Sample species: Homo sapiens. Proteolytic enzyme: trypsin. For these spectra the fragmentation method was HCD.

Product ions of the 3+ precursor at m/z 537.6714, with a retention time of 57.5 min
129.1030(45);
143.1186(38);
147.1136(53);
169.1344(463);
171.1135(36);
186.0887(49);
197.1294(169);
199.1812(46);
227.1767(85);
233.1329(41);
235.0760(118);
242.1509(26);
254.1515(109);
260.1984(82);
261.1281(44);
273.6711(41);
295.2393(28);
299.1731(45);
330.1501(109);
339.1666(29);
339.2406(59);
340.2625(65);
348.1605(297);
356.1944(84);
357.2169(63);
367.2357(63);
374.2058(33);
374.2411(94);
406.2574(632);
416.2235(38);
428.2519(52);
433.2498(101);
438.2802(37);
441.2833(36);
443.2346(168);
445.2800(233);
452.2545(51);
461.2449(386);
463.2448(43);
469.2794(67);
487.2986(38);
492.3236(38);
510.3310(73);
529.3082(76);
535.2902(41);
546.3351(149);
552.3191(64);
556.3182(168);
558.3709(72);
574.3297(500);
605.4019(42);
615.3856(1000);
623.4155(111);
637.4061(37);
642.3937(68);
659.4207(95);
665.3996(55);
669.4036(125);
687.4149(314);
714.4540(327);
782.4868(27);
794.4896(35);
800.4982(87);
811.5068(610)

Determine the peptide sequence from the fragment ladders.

Neutral mass 1609.992 Da (precursor m/z 537.6714, 3+).

y series | from C-terminus | start H2O + H+ (19.018):
y1 147.1136: +128.0958 = K
y2 260.1984: +113.0848 = L/I
y3 374.2411: +114.0427 = N
y4 445.2800: +71.0389 = A
y6 615.3856: +170.1056 = a gap that could be A + V, or G + L/I
y7 714.4540: +99.0684 = V
y8 811.5068: +97.0528 = P
Subtract the last y ion from the whole peptide (MH+): 799.49 = residues not identified by this step

b ions read from the N-terminal end; the starting point is a proton (1.007):
b? 348.1605: +347.1532 = residues not identified by this step
b? 461.2449: +113.0844 = L/I
b? 574.3297: +113.0848 = L/I
b? 687.4149: +113.0852 = L/I
b? 800.4982: +113.0833 = L/I

That gives [347.1532 Da]LLLLPV[170.1056 Da]ANLK; these steps do not settle the rest. Leu and Ile weigh the same, so both are written L.

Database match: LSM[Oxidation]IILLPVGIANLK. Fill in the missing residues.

347.1532 Da is LSM[Oxidation], whose residues add up to 347.151.
170.1056 Da is GI, whose residues add up to 170.106.
The whole peptide comes to 1609.984 Da, against 1609.992 measured.

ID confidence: confident, 98%
Matched peaks: 147.1136 (y1), 260.1984 (y2), 374.2411 (y3), 445.2800 (y4), 615.3856 (y6), 714.4540 (y7), 811.5068 (y8), 406.2574 (y8++), 348.1605 (b3), 461.2449 (b4), 574.3297 (b5), 687.4149 (b6), 800.4982 (b7), 129.1030 (y1-H2O), 357.2169 (y3-NH3), 428.2519 (y4-NH3), 330.1501 (b3-H2O), 443.2346 (b4-H2O), 510.3310 (b5-CH4SO), 556.3182 (b5-H2O), 623.4155 (b6-CH4SO), 669.4036 (b6-H2O), 782.4868 (b7-H2O), 433.2498 (a4), 546.3351 (a5), 659.4207 (a6), 143.1186 (int. GI-CO), 169.1344 (int. PV-CO), 171.1135 (int. GI), 186.0887 (int. AN), 197.1294 (int. PV), 199.1812 (int. II-CO), 227.1767 (int. II), 233.1329 (int. M[Oxidation]I-CO), 235.0760 (int. SM[Oxidation]), 242.1509 (int. GIA), 254.1515 (int. PVG), 261.1281 (int. M[Oxidation]I), 299.1731 (int. IAN), 340.2625 (int. IIL), 356.1944 (int. GIAN), 367.2357 (int. LPVG), 487.2986 (int. M[Oxidation]IIL), 552.3191 (int. PVGIAN)